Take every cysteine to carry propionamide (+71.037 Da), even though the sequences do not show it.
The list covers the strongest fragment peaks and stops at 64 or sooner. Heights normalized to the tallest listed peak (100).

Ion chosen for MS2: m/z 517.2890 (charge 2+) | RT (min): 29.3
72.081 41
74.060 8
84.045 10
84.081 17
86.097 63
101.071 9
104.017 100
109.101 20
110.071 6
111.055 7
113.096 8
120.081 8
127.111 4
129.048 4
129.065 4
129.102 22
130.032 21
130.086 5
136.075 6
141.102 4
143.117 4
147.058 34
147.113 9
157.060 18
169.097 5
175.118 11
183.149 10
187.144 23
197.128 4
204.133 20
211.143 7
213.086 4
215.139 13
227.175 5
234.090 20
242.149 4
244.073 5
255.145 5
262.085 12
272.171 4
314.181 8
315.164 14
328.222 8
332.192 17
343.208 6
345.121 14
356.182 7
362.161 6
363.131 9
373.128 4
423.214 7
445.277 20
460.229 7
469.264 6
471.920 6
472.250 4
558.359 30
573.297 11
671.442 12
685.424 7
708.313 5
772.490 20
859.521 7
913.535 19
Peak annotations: y1 +K at 147.113 | y2 +G at 204.133 | y3 +Q at 332.192 | y4 +L at 445.277 | y5 +L at 558.359 | y6 +I at 671.442 | y7 +T at 772.490 | y8 +S at 859.521 | b2 +CS at 262.085 | b3 +T at 363.131 | y1-H2O at 129.102 | y1-NH3 at 130.086 | y3-H2O at 314.181 | y3-NH3 at 315.164 | b2-H2O at 244.073 | b3-H2O at 345.121 | a1 at 147.058 | a2 at 234.090 | internal TIL at 328.222 | immonium T at 74.060 | immonium Q-NH3 at 84.045 | immonium K-NH3 at 84.081 | immonium L/I at 86.097 | immonium Q at 101.071
Top candidate: CSTILLQGK
Chance of being right: 0.99
Modified residues: only the fixed ones; Formula: C44H80N12O14S; Calculated mass: 1032.5638 Da; Explained intensity: 47%; Backbone bonds with an ion: 8 of 8; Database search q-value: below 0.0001; Species: Homo sapiens; Measured neutral mass: 1032.563 Da; Residues whose order the peaks leave open: none

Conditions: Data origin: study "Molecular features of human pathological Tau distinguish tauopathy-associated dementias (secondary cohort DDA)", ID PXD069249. The sample material stems from Homo sapiens. Experimental condition: material: brain tissue, Brodmann area 39; extract: sarkosyl-insoluble fraction; clinical group: Pick's disease. Protein digestion was performed with trypsin. The fragmentation method was HCD, and the measurements were made on Q Exactive HF.